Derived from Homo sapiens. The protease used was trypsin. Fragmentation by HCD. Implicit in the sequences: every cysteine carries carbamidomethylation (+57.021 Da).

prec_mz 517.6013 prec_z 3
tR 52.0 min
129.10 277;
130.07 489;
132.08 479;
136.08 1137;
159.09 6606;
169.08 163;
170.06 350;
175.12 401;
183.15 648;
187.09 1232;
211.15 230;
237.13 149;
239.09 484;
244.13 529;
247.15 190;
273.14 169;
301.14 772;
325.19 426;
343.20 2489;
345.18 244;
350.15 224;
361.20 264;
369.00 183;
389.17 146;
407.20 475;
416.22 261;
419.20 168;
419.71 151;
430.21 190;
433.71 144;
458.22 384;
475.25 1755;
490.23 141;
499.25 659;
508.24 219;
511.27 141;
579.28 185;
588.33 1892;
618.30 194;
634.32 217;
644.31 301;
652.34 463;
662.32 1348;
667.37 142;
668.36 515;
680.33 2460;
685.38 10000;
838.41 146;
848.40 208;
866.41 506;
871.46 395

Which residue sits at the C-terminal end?
That is arginine (R).

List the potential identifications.
#1 KDTATYWPLNWR	99%

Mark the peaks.
136.08 (immonium Y) | 159.09 (immonium W) | 175.12 (y1) | 183.15 (internal PL-28) | 211.15 (internal PL) | 244.13 (b2) | 325.19 (internal PLN) | 343.20 (y5^2+) | 345.18 (b3) | 350.15 (internal YW) | 361.20 (y2) | 389.17 (internal DTAT) | 416.22 (b4) | 433.71 (b7^2+) | 458.22 (y3-17) | 475.25 (y3) | 499.25 (b5-18) | 511.27 (internal WPLN) | 588.33 (y4) | 652.34 (a6) | 662.32 (b6-18) | 668.36 (y5-17) | 680.33 (b6) | 685.38 (y5) | 838.41 (a7) | 848.40 (b7-18) | 866.41 (b7) | 871.46 (y6)